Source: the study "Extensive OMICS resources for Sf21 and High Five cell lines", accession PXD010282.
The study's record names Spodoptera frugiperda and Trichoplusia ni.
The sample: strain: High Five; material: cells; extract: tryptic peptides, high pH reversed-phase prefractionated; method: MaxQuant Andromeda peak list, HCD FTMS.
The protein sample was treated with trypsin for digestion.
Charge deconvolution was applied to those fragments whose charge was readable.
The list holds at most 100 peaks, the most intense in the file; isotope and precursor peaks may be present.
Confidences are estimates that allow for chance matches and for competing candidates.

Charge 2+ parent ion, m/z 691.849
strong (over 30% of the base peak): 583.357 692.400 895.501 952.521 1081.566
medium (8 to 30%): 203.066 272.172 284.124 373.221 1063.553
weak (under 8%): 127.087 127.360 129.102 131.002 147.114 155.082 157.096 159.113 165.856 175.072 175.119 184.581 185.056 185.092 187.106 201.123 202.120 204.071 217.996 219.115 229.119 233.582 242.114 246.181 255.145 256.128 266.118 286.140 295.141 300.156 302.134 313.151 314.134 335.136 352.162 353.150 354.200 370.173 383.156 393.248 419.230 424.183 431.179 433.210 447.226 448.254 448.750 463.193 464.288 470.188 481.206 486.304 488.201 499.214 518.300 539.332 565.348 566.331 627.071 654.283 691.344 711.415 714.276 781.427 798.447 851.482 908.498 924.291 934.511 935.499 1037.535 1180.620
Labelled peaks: 175.12 = y1+ +R | 272.17 = y2+ +P | 373.22 = y3+ +T | 486.30 = y4+ +L | 583.36 = y5+ +P | 711.42 = y6+ +Q | 798.45 = y7+ +S | 895.50 = y8+ +P | 448.25 = y8++ | 952.52 = y9+ +G | 1081.57 = y10+ +E | 203.07 = b2+ +DS | 302.13 = b3+ +V | 431.18 = b4+ +E | 488.20 = b5+ +G | 255.15 = y2-NH3+ | 565.35 = y5-H2O+ | 566.33 = y5-NH3+ | 781.43 = y7-NH3+ | 934.51 = y9-H2O+ | 935.50 = y9-NH3+ | 1063.55 = y10-H2O+ | 185.06 = b2-H2O+ | 284.12 = b3-H2O+ | 470.19 = b5-H2O+ | 175.07 = a2+ | 127.09 = int. GP-CO | 155.08 = int. GP | 157.10 = int. PS-CO | 159.11 = int. SV-CO | 185.09 = int. PS | 187.11 = int. SV | 201.12 = int. VE-CO | 229.12 = int. VE | 242.11 = int. GPS | 286.14 = int. VEG | 295.14 = int. PSQ-H2O | 313.15 = int. PSQ | 370.17 = int. GPSQ | 204.07 = b2+ isotope
Likeliest peptide: DSVEGPSQPLTPR
Confidence: firm
PTMs: none | Formula: C58H95N17O22 | Calculated mass: 1381.6838 Da | Explained intensity: 81% | Cleavages seen: 11 of 12